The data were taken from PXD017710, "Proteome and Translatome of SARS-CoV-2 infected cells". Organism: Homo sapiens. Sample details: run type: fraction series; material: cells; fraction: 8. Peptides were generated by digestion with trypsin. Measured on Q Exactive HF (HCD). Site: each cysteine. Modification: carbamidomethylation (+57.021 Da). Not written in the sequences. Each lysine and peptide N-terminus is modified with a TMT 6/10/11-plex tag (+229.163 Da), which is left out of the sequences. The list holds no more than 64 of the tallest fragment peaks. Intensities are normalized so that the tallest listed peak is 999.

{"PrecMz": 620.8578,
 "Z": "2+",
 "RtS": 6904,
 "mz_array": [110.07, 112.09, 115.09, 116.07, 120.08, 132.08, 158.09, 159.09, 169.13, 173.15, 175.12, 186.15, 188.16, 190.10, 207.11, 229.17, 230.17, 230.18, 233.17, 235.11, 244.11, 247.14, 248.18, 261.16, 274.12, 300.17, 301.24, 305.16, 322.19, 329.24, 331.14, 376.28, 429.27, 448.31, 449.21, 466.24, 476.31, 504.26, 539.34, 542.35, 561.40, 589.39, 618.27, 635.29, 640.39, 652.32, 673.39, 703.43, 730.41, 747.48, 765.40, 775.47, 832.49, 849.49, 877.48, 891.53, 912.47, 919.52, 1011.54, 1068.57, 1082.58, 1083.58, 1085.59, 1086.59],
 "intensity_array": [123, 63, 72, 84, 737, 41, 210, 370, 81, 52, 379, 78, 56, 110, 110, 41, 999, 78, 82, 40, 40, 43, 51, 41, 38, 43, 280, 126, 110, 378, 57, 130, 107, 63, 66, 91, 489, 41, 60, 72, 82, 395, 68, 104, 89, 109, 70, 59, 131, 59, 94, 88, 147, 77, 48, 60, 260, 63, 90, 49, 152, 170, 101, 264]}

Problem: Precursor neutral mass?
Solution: From (m/z − 1.00728) × 2 we get 1239.701 Da.

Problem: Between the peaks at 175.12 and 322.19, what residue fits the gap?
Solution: Observed 147.07, residue mass 147.07, matched to phenylalanine (F).

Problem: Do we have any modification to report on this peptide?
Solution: No, none to report.

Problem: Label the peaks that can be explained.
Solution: 175.12 = y1, 322.19 = y2, 466.24 = y4, 652.32 = y5, 765.40 = y6, 912.47 = y7, 329.24 = b1, 476.31 = b2, 589.39 = b3, 775.47 = b4, 832.49 = b5, 919.52 = b6, 158.09 = y1-NH3, 305.16 = y2-NH3, 449.21 = y4-NH3, 635.29 = y5-NH3, 301.24 = a1, 448.31 = a2, 561.40 = a3, 747.48 = a4, 891.53 = a6, 207.11 = internal-SF-CO, 233.17 = internal-FL-CO, 235.11 = internal-SF, 244.11 = internal-WG, 261.16 = internal-FL, 300.17 = internal-LW, 331.14 = internal-WGS, 504.26 = internal-FLWG, 112.09 = R-NH3 immonium, 120.08 = F immonium, 159.09 = W immonium, 230.17 = cleaved tag

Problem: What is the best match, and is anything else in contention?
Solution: VFLWGSFR
Confidence: almost certain

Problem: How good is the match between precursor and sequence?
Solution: The calculated m/z equals 620.8556; accordingly, the error equals +3.5 ppm.

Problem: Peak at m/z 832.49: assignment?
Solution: For m/z 832.49, the assignment is b5: the first 5 residues (VFLWG), charge 1+.

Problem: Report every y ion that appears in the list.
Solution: y1, y2, y4, y5, y6 and y7.

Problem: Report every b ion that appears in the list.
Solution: b1, b2, b3, b4, b5 and b6.